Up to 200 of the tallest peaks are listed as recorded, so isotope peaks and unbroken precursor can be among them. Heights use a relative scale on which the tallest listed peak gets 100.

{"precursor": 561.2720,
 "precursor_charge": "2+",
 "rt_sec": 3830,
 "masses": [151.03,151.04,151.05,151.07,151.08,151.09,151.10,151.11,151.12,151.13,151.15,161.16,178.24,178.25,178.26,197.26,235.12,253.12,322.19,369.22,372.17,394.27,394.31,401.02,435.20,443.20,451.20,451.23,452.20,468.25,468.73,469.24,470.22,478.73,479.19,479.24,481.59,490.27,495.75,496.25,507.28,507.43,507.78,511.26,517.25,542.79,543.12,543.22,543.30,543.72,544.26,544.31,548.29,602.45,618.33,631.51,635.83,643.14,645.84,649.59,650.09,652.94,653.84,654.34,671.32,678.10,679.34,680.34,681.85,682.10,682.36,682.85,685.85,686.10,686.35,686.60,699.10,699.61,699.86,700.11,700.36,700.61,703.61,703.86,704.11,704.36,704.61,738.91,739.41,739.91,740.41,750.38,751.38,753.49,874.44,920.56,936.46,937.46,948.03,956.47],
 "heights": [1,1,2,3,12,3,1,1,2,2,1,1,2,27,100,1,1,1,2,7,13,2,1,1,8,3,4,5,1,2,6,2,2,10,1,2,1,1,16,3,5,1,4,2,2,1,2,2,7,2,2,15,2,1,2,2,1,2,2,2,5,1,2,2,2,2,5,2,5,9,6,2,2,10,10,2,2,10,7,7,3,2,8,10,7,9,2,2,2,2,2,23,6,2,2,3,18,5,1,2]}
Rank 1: NAWADIERF (very strong)
Modified residues: none | Theoretical neutral mass: 1120.5302 Da | Error: -0.6 ppm | Intensity explained: 21% | Bonds covered: 6 of 8 | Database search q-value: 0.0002 | Protein match: Sorting nexin-4 (SNX4, O95219) | Neutral mass: 1120.529 Da
Interpreted peaks: 322.19 is y2, 372.17 is b3, 443.20 is b4, 451.23 is y3, 468.73 is y7^2, 469.24 is y7^2+i, 470.22 is b8-NH3^2, 478.73 is b8^2, 479.24 is b8^2+i, 671.32 is b6, 679.34 is y5, 680.34 is y5+i, 750.38 is y6, 751.38 is y6+i, 936.46 is y7, 937.46 is y7+i, 956.47 is b8

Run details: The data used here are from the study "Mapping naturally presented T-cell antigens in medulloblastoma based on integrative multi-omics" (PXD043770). Sample from Homo sapiens. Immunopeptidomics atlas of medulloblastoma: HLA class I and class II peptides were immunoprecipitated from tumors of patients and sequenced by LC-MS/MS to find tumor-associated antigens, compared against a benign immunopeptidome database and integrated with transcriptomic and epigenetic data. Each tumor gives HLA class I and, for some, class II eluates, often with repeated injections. Sample details: material: brain tumor tissue; clinical group: medulloblastoma; extract: HLA class I immunoprecipitation (W6/32). No protease was added before measurement. The instrument in this experiment was Orbitrap Fusion Lumos; ions were fragmented by CID.